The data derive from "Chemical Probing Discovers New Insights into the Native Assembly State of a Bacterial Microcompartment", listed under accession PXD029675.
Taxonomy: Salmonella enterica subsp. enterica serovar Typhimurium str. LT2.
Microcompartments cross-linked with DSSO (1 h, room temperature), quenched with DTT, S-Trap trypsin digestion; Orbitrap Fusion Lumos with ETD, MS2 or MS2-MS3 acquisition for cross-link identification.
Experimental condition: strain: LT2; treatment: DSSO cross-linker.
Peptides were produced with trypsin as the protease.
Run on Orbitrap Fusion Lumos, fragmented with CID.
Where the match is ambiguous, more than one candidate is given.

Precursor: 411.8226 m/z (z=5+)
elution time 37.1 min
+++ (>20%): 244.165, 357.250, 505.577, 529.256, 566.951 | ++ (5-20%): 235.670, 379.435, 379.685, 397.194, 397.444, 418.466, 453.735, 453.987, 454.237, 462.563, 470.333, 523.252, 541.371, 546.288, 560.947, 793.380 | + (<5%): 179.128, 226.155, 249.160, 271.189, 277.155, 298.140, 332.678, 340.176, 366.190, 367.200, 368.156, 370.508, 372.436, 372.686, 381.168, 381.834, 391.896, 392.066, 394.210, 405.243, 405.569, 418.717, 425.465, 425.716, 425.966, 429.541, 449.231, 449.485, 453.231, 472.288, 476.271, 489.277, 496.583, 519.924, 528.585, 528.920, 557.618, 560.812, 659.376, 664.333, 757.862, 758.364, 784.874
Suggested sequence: SC[Carbamidomethyl]HVIPRPHSDVEAILPK (confidence 90%)
Modified residues: carbamidomethylation on C2; Molecular formula: C90H147N27O26S; Intensity explained: 65%; Bond coverage: 6 of 17; Precursor neutral mass: 2054.077 Da; Order taken from the database: S1-D11, P17-K18
Fragment annotation: b14^3+ = 529.26 | y3 = 357.25 | b13^3+ = 505.58 | b15^3+ = 566.95 | y2 = 244.17 | b14^2+ = 793.38 | y5 = 541.37 | y4 = 470.33 | y4^2+ = 235.67 | y10-NH3^2+ = 546.29 | b12^3+ = 462.56 | y5^2+ = 271.19 | b13^2+ isotope = 758.36 | b11^3+ = 429.54 | y2-H2O = 226.16 | b13^2+ = 757.86 | b14-NH3^2+ = 784.87 | y3^2+ = 179.13